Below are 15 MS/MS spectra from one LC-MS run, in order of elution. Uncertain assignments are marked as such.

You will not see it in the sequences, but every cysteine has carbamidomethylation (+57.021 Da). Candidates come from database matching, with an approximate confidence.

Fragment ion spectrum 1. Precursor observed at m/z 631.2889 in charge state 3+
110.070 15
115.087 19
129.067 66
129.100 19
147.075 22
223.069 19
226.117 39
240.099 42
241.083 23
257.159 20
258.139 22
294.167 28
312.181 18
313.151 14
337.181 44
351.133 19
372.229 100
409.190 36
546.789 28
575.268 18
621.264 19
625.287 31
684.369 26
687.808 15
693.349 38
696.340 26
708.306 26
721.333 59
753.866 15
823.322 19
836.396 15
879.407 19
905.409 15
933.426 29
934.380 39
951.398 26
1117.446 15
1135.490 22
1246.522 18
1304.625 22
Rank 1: EQQDSPDHRDPSQPQK
ID confidence: good
Fragment ions: y3 (372.229), y5^2 (294.167), y6 (684.369), y9^2 (546.789), y11 (1304.625), y12^2 (696.340), y13^2 (753.866), b2-18 (240.099), b2-17 (241.083), precursor-18^3 (625.287), int(PSQ) (313.151), immonium H (110.070)

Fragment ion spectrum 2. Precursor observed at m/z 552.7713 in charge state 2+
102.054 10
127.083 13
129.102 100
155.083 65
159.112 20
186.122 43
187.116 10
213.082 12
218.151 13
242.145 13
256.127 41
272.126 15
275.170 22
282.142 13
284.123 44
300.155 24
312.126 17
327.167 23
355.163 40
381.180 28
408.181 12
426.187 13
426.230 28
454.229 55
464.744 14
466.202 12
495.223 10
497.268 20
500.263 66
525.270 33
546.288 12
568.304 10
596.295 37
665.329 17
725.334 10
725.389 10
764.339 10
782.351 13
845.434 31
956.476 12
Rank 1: unidentified

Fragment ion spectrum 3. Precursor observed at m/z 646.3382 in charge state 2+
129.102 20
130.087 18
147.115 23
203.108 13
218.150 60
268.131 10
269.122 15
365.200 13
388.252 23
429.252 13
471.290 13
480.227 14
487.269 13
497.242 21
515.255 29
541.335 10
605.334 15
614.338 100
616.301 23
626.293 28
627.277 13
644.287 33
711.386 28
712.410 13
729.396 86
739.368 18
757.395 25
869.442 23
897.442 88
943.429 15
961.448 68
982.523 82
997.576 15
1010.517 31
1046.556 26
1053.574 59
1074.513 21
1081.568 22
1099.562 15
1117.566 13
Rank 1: ETQREIM[Oxidation]GLAK
ID confidence: good
Fragment ions: y1 (147.115), y2 (218.150), y4 (388.252), b4 (515.255), b5 (644.287), b6 (757.395), b8 (961.448), b9 (1074.513), y1-18 (129.102), y1-17 (130.087), y5-64 (471.290), y9-64 (997.576), b4-18 (497.242), b5-18 (626.293), b5-17 (627.277), b6-18 (739.368), b8-64 (897.442), b8-18 (943.429), b10-64 (1081.568), a5 (616.301), precursor-64^2 (614.338)

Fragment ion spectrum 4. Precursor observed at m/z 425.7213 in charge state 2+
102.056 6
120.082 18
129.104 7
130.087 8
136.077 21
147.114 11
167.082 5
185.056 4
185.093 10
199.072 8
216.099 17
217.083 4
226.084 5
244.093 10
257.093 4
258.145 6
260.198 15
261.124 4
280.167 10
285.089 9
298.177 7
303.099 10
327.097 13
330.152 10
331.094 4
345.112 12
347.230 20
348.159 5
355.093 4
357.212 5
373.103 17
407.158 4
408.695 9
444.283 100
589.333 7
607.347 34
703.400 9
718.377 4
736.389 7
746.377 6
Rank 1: NEYPSIK
ID confidence: good
Fragment ions: y1 (147.114), y2 (260.198), y3 (347.230), y4 (444.283), y5 (607.347), y6 (736.389), b2 (244.093), b3 (407.158), y1-18 (129.104), y1-17 (130.087), y5-18 (589.333), y6-18 (718.377), b2-18 (226.084), a2 (216.099), int(PS-18) (167.082), int(PS) (185.093), int(YP) (261.124), int(PSI-18) (280.167), int(PSI) (298.177), int(YPS) (348.159), immonium E (102.056), immonium Y (136.077)

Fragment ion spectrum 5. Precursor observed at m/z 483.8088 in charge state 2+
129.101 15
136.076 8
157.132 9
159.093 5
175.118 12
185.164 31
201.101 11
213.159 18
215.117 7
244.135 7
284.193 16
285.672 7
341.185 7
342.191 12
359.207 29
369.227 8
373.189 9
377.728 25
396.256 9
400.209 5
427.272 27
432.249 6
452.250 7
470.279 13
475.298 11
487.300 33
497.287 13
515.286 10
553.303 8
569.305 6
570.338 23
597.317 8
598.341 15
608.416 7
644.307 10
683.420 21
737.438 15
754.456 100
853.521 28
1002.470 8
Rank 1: LVAQPLGLR
ID confidence: tentative
Fragment ions: y1 (175.118), y6 (683.420), y7 (754.456), y7^2 (377.728), y8 (853.521), y8^2 (427.272), b2 (213.159), b3 (284.193), y7-17 (737.438), a2 (185.164), precursor-17^2 (475.298)

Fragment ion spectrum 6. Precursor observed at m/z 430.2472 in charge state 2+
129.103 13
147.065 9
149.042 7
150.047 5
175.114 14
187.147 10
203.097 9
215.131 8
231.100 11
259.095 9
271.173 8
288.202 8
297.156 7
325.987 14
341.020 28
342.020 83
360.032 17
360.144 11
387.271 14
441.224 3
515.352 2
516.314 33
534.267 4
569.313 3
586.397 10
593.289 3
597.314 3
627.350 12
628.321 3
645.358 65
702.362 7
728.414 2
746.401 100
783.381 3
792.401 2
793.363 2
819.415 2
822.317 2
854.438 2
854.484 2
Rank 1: ITEEVLR
ID confidence: firm
Fragment ions: y2 (288.202), y3 (387.271), y4 (516.314), y5 (645.358), y6 (746.401), y2-17 (271.173), y5-18 (627.350), y5-17 (628.321), a2 (187.147)

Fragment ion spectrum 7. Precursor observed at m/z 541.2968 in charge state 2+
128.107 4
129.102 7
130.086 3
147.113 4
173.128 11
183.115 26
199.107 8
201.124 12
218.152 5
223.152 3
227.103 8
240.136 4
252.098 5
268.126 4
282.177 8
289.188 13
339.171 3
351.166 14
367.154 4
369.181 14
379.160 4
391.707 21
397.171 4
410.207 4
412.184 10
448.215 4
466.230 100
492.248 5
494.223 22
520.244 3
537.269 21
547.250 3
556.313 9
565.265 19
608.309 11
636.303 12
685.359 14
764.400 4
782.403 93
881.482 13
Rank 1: not identified

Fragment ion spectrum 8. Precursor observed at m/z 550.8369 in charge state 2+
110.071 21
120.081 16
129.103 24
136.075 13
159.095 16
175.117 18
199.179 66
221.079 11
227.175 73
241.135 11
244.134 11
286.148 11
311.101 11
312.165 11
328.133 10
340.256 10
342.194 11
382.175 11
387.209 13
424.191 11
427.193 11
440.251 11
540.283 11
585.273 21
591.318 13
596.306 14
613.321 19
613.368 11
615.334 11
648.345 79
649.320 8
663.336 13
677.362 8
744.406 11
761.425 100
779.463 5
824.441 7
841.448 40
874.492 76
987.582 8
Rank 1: LLIIGNSSVGK
ID confidence: speculative
Other candidates: ILIIGNSSVGK (speculative)
The sequence fits with Ile and with Leu.
Fragment ions under the best match: y6 (591.318), y8 (761.425), y9 (874.492), y10 (987.582), b2 (227.175), b3 (340.256), y1-18 (129.103), a2 (199.179)

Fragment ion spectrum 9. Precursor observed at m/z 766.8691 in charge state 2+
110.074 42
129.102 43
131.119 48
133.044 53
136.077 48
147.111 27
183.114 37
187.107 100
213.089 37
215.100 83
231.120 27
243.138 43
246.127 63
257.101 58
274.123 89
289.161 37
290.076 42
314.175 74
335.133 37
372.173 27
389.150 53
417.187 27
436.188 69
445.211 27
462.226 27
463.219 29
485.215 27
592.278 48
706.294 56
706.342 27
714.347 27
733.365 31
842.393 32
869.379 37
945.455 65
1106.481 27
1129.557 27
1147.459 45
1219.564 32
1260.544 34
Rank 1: unidentified

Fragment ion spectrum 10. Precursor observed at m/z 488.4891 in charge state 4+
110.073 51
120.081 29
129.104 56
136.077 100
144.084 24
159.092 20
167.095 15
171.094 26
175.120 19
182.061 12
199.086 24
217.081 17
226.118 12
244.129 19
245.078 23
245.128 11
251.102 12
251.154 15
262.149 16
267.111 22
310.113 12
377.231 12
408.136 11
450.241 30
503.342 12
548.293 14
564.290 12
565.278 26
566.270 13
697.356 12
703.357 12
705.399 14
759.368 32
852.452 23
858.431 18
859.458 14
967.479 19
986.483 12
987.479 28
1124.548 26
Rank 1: YDEYVSVKDFSDKISR
ID confidence: good
Fragment ions: y1 (175.120), y2 (262.149), y6 (705.399), y7 (852.452), y8 (967.479), y9^2 (548.293), b3 (408.136), y2-17 (245.128), a2 (251.102), immonium F (120.081), immonium Y (136.077)

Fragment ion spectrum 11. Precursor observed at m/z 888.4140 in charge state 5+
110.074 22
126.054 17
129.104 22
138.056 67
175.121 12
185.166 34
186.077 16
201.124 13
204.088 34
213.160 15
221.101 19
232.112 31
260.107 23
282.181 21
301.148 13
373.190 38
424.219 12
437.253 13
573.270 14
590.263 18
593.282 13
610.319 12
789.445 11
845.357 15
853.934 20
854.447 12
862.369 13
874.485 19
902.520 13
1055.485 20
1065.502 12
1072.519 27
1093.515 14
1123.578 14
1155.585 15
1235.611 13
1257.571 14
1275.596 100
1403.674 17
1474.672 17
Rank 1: no peptide assigned

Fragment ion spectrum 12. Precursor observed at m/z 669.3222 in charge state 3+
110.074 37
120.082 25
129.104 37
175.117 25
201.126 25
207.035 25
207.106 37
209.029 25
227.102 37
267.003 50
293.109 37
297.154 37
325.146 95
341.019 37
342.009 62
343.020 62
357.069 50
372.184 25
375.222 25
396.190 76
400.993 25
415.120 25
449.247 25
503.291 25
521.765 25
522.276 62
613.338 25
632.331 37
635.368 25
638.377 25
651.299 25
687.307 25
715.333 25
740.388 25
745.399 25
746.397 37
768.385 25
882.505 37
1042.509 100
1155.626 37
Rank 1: [Gln->pyro-Glu]-QNVAYEYLCHLEEAKR
ID confidence: tentative
Fragment ions: y1 (175.117), y4 (503.291), y5 (632.331), y8 (1042.509), y8^2 (521.765), b3 (325.146), b4 (396.190), y11-18^2 (715.333), a3 (297.154), immonium H (110.074)

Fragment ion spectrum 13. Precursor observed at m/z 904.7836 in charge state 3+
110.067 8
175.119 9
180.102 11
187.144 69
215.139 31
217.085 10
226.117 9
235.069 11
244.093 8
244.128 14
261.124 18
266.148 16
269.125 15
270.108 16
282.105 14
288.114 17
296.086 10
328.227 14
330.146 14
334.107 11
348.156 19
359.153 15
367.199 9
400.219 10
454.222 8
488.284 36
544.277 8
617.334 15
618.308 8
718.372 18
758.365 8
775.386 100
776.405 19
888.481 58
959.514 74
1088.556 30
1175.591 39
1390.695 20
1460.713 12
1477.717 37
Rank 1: unassigned

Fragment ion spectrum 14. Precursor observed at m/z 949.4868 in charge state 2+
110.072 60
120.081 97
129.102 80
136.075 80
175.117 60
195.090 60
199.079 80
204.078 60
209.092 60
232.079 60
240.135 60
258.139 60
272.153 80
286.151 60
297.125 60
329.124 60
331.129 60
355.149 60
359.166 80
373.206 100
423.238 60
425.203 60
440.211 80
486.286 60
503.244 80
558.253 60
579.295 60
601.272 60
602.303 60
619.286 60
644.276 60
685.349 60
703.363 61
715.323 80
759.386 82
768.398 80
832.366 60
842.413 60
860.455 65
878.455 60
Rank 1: no peptide assigned

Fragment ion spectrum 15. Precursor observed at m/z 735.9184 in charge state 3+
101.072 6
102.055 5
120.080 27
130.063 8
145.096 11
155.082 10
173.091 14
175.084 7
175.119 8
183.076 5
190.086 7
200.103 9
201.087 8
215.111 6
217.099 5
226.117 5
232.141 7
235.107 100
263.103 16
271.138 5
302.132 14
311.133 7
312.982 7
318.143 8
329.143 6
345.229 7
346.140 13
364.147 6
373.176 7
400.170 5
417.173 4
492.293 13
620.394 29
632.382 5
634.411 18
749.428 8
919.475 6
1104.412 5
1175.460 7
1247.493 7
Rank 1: not identified

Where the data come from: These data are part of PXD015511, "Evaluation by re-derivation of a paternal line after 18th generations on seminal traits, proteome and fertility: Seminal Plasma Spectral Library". Sample organism: Oryctolagus cuniculus. Experimental condition: strain: paternal line R; material: seminal plasma; extract: 1D SDS-PAGE gel slices, in-gel trypsin digest. enzyme=trypsin. What were the spectra measured on? TripleTOF 5600.